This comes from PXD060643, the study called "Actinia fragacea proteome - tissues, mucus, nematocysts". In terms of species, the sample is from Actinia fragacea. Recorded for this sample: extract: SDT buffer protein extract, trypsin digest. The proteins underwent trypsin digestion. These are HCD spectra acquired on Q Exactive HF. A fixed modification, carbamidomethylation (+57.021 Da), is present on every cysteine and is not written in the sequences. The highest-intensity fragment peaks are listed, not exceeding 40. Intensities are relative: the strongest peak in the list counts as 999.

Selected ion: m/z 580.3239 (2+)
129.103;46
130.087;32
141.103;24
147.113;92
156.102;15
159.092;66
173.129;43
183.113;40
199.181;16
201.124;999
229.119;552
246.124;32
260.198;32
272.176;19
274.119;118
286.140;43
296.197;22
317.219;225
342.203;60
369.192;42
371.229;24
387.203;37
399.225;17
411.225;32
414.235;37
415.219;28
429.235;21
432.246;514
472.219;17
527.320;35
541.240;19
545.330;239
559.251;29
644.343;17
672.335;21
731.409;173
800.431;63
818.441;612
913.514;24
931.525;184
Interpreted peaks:
mz,ion
147.113,y1 +K
260.198,y2 +I
317.219,y3 +G
432.246,y4 +N(+0.98)
545.330,y5 +I
731.409,y6 +W
818.441,y7 +S
931.525,y8 +I
229.119,b2 +DL
342.203,b3 +I
429.235,b4 +S
129.103,y1-H2O
130.087,y1-NH3
414.235,y4-H2O
415.219,y4-NH3
800.431,y7-H2O
913.514,y8-H2O
411.225,b4-H2O
201.124,a2
246.124,int. SW-CO
274.119,int. SW
286.140,int. IN(+0.98)G
369.192,int. ISW-H2O
387.203,int. ISW
399.225,int. IN(+0.98)GI
472.219,int. WIN(+0.98)G
159.092,imm W
Ranking:
1. DLISWIN(+0.98)GIK | 99%
Mods: deamidation on N7; Elemental formula: C54H86N12O16; Calculated monoisotopic mass: 1158.6285 Da; Matched intensity: 93%; Bond coverage: 8 of 9; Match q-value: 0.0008; Observed mass: 1158.633 Da; Stretches of unproven order: D1-L2